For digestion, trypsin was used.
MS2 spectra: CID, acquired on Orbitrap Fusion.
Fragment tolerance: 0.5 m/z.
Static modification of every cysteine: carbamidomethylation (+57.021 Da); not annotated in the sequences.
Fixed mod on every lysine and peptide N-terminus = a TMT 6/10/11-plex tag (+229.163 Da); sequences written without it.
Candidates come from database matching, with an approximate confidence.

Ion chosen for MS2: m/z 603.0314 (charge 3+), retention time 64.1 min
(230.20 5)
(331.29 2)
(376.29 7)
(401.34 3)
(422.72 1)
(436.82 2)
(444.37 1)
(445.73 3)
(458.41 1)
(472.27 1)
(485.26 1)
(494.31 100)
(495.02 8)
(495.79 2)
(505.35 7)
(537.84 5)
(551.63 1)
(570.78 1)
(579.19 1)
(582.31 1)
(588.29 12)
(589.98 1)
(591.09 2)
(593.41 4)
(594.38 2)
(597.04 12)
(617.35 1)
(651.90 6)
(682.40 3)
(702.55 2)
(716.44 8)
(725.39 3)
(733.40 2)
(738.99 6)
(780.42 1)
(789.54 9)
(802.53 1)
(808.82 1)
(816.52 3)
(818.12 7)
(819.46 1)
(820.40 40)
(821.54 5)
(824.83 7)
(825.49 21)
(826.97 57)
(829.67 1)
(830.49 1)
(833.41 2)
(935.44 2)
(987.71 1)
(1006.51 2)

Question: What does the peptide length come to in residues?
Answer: 10 amino acid residues.

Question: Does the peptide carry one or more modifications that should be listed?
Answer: No, none.

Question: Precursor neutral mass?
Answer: 1806.072 Da = 3 × (m/z − 1.00728).

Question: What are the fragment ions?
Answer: 376.29 -> y1 +K | 505.35 -> y2 +E | 733.40 -> y4 +EV | 820.40 -> y5 +S | 682.40 -> y8^2+ +KAD | 738.99 -> y9^2+ +L | 331.29 -> b1 +T | 401.34 -> b3^2+ +LK | 436.82 -> b4^2+ +A | 494.31 -> b5^2+ +D | 537.84 -> b6^2+ +S | 651.90 -> b8^2+ +EV | 593.41 -> b7-18^2+ | 597.04 -> precursor-18^3+ | 821.54 -> y5 13C

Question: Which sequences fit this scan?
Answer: {"TLKADSEVEK": 0.99}

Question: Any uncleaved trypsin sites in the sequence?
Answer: Cleavage did not occur after K3; the total is 1.

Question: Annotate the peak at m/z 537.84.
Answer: That peak, m/z 537.84, is b6^2+: the first 6 residues (TLKADS), charge 2+.